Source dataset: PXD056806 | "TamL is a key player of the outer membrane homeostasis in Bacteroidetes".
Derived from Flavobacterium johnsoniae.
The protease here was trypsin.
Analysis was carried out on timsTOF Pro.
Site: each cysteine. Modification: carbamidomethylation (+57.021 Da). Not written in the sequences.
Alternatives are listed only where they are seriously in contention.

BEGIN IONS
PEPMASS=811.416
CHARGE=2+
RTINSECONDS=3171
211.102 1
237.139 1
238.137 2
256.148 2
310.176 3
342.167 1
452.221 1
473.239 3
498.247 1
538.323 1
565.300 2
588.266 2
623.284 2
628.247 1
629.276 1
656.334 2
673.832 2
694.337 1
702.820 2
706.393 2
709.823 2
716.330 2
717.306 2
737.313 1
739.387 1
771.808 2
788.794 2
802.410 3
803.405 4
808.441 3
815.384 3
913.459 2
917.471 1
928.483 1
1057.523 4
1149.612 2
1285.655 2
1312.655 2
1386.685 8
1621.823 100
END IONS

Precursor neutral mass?
1620.817 Da, the result of (m/z minus 1.00728) times 2.

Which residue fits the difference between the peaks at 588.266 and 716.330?
Difference 128.064, in line with glutamine (Q) (residue mass 128.059).

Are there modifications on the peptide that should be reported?
No, there is none to report.

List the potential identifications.
HVTNIELVQDYYK
Confidence in the match: very high

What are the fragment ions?
y2 +YK (310.176) | y3 +Y (473.239) | y4 +D (588.266) | y5 +Q (716.330) | y6 +V (815.384) | y7 +L (928.483) | y8 +E (1057.523) | b2 +HV (237.139) | b4 +TN (452.221) | b5 +I (565.300) | b10 (1149.612) | b11 +Y (1312.655) | p-18^2 (802.410) | p (1621.823)

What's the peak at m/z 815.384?
m/z 815.384 is due to y6, that is, the last 6 residues (VQDYYK), charge 1+.

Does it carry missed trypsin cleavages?
None.

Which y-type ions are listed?
y2, y3, y4, y5, y6, y7 and y8.